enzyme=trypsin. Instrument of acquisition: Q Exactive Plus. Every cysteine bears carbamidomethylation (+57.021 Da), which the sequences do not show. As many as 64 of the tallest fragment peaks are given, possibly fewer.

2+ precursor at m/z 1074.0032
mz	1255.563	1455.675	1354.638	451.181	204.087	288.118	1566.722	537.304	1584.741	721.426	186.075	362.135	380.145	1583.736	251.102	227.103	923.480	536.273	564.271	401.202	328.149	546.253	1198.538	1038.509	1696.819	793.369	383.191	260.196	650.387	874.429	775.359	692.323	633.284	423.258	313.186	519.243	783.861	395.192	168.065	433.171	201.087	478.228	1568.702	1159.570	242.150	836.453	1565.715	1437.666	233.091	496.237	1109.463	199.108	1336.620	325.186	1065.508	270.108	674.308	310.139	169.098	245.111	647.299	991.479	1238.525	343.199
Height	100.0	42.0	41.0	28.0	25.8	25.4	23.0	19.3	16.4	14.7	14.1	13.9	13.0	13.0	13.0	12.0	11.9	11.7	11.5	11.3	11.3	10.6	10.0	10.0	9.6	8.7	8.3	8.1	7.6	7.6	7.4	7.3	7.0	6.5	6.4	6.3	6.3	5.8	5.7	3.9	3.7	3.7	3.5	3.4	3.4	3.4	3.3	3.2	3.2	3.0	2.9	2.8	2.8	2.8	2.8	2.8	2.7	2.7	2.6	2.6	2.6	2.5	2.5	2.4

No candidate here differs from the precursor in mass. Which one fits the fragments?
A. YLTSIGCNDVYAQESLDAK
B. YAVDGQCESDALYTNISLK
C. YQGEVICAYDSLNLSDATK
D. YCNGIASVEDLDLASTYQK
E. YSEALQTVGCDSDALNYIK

E

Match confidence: 99%
Peaks accounted for: 260.196 y2, 423.258 y3, 537.304 y4, 650.387 y5, 721.426 y6, 836.453 y7, 923.480 y8, 1038.509 y9, 1198.538 y10, 1255.563 y11, 1354.638 y12, 1455.675 y13, 1583.736 y14, 1696.819 y15, 251.102 b2, 380.145 b3, 451.181 b4, 564.271 b5, 692.323 b6, 793.369 b7, 1238.525 y11-17, 1336.620 y12-18, 1437.666 y13-18, 1565.715 y14-18, 1566.722 y14-17, 783.861 y14-17(2+), 233.091 b2-18, 362.135 b3-18, 433.171 b4-18, 546.253 b5-18, 674.308 b6-18, 775.359 b7-18, 874.429 b8-18, 536.273 a5, 201.087 int(EA), 242.150 int(LQ), 270.108 int(SEA-18), 288.118 int(SEA), 313.186 int(ALQ), 325.186 int(LQT-18), 343.199 int(LQT), 401.202 int(SEAL), 1584.741 y14+i